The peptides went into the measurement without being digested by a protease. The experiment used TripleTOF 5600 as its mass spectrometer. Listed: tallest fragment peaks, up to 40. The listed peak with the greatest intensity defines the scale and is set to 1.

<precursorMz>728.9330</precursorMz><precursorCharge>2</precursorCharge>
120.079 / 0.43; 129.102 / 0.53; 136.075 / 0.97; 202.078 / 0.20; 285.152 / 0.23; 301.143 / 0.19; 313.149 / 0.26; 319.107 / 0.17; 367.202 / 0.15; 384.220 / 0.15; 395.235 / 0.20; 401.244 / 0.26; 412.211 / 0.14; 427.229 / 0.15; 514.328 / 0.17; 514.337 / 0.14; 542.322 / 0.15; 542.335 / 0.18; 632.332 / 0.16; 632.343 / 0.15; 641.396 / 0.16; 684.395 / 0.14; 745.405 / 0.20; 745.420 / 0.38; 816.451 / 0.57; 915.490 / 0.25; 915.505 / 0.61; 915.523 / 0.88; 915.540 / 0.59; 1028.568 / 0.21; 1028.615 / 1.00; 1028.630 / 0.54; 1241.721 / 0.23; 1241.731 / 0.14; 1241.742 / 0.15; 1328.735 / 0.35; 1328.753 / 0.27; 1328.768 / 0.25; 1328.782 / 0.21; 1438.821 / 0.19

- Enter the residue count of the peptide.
  14 residues in total.

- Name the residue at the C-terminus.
  Alanine, symbol A.

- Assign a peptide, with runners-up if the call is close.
  KSNVIVALARDSLA (very high)

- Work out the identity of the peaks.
  632.332	y6
745.420	y7
816.451	y8
915.523	y9
1028.615	y10
1241.721	y12
1328.753	y13
542.335	b5
641.396	b6
684.395	b13++
313.149	b3-NH3
412.211	b4-NH3
514.337	a5

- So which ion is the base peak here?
  The ion at m/z 1028.615 is y10, corresponding to the last 10 residues (IVALARDSLA), charge 1+.